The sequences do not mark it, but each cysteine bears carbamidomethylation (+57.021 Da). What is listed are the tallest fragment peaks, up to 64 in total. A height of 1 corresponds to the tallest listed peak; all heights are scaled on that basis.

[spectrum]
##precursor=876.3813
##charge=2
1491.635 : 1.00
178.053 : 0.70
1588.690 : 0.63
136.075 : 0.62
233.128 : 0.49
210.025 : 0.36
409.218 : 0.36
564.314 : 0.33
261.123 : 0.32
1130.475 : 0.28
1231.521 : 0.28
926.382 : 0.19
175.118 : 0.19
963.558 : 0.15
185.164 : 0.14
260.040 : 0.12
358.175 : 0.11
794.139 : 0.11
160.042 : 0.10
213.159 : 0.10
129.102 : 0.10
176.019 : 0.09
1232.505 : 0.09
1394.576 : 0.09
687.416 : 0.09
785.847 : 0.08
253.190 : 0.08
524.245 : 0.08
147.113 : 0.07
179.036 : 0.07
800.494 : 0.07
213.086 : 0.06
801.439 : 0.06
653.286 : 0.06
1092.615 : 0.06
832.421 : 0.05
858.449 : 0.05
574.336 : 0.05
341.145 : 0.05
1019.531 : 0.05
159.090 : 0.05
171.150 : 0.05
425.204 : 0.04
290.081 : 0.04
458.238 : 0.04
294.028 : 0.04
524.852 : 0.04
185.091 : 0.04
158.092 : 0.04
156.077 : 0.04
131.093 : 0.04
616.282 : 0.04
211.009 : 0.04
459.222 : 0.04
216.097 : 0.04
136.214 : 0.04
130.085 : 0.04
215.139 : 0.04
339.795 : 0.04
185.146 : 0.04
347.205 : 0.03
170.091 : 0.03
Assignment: YPPYTGFGSEEDSFR
Probability: 99%
Modifications: none | Intensity explained: 55% | Bond coverage: 10 of 14 | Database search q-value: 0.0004 | Source protein: EF-hand domain-containing family member C2 (Efhc2, Q9D485) | Observed mass: 1750.748 Da
Peak annotations:
ion	m/z
Y immonium	136.075
y1-NH3	158.092
y1	175.118
a2	233.128
b2	261.123
b3	358.175
y3	409.218
internal PPYT	459.222
y4	524.245
y5	653.286
y14-H2O(2+)	785.847
y8	926.382
y10	1130.475
y11	1231.521
y12	1394.576
y13	1491.635
y14	1588.690

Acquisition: Origin (species): Mus musculus. Recorded for this sample: strain: C57BL/6J; material: testis; time: 8 weeks of age; extract: calmodulin immunoprecipitation eluate. Enzyme used for proteolysis: trypsin. Measured on Q Exactive HF. Where isotope peaks gave a fragment's charge, it was converted to its singly charged m/z.